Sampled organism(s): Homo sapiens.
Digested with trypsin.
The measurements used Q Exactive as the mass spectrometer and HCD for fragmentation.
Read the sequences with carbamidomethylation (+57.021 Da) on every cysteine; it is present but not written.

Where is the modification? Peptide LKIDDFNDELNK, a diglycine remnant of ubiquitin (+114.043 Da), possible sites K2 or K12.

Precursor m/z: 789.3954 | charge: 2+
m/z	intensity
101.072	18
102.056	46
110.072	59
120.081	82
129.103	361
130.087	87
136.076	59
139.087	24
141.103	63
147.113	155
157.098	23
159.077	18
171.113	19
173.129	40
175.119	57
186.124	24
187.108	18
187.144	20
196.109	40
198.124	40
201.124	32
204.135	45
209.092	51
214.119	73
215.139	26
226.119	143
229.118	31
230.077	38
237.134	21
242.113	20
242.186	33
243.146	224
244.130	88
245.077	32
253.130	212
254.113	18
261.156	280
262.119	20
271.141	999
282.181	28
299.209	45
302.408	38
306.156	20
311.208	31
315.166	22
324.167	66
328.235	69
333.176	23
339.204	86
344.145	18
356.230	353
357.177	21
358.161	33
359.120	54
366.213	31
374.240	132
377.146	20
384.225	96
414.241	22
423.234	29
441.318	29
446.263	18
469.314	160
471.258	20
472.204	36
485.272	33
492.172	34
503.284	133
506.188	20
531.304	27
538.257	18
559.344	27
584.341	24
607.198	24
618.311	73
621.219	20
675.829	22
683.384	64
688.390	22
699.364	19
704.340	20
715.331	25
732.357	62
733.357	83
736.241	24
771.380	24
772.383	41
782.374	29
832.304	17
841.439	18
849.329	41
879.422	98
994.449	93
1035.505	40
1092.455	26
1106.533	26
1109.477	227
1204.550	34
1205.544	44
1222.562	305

It is on K2, making the peptide LK[GG]IDDFNDELNK. Fits K2, not K12: b2 at 356.230, y9 at 1109.477 and y10 at 1222.562.

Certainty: 99%
Peaks accounted for: y1 +K (147.113), y2 +N (261.156), y3 +L (374.240), y4 +E (503.284), y5 +D (618.311), y6 +N (732.357), y7 +F (879.422), y8 +D (994.449), y9 +D (1109.477), y10 +I (1222.562), b2 +LK[GG] (356.230), b3 +I (469.314), b4 +D (584.341), b5 +D (699.364), b8++ +FND (538.257), b9 +E (1204.550), y1-H2O (129.103), y1-NH3 (130.087), y2-H2O (243.146), y2-NH3 (244.130), y4-H2O (485.272), y6-NH3 (715.331), y9-NH3 (1092.455), y10-NH3 (1205.544), b2-NH3 (339.204), a2 (328.235), a3 (441.318), internal-IDD (344.145), internal-ELN (357.177), internal-DEL (358.161), internal-NDE (359.120), internal-DFN (377.146), internal-K[GG]ID (471.258), internal-NDEL (472.204), internal-DDFN (492.172), internal-FNDE (506.188), Imm-E (102.056), Imm-F (120.081)